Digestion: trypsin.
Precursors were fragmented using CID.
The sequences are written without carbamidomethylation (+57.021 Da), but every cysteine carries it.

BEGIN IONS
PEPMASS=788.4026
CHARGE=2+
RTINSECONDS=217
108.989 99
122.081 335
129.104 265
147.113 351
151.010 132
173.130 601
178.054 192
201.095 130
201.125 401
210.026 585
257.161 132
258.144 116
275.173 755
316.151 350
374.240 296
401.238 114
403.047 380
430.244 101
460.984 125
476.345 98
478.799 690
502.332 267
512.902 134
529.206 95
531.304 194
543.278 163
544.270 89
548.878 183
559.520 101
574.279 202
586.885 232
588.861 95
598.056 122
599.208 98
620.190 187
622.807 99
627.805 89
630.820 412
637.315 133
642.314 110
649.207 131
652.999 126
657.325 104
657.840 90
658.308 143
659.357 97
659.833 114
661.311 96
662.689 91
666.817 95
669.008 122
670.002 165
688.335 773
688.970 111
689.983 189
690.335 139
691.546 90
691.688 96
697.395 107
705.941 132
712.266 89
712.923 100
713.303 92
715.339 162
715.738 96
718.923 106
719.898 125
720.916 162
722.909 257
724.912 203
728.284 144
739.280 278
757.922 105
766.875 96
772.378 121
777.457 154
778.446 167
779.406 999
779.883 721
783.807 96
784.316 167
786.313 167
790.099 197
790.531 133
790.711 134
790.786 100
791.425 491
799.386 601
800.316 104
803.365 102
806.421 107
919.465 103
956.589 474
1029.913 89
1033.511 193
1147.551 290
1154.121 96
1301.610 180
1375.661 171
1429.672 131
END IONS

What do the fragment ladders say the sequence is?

Precursor at m/z 788.4026 and 2+, hence neutral mass 1574.791 Da.

y series, read from the C-terminus, starting from water plus a proton (19.018):
y1 147.113: +128.095 = K
y2 275.173: +128.060 = Q
y3 374.240: +99.067 = V
y4 502.332: +128.092 = K
y(n) 919.465: +417.133 = an unassigned stretch
y(n) 1033.511: +114.046 = N
y(n) 1147.551: +114.040 = N
y(n) 1375.661: +228.110 = a mass that would fit D + L/I, or E + V, or M + P
MH+ - last y ion: 200.14 = an unassigned stretch

b series, N-terminal residue first, counted from a proton (1.007):
b2 201.125: +200.118 = a mass that would fit L/I + S, or T + V
b3 316.151: +115.026 = D
b5 543.278: +227.127 = a mass that would fit A + R, or L/I + N, or Q + V
b6 657.325: +114.047 = N
b(n) 1301.610: +644.285 = an unassigned stretch
b(n) 1429.672: +128.062 = Q
From: last b ion; to: whole peptide (MH+ - H2O); difference: 128.12 = K

From b 316.151, y 1147.551 and the neutral mass: 113.10 = L/I

These singly charged ions give only part of the sequence: {200.118}DLNN{417.133}KVQK. L is written for L/I.

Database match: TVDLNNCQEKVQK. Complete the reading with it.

200.118 = TV (calculated 200.116)
417.133 = C(+57.02)QE (calculated 417.132)
The peptide's calculated mass is 1574.772 Da.

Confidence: 90%
Fragment matches: 147.113 y1 | 173.130 a2 | 201.125 b2 | 257.161 y2-18 | 258.144 y2-17 | 275.173 y2 | 316.151 b3 | 374.240 y3 | 502.332 y4 | 543.278 b5 | 574.279 y9^2 | 630.820 y10^2 | 657.325 b6 | 688.335 y11^2 | 715.339 b12^2 | 779.883 precursor-17^2 | 800.316 b7-17 | 919.465 y7 | 1033.511 y8 | 1147.551 y9 | 1301.610 b11 | 1375.661 y11 | 1429.672 b12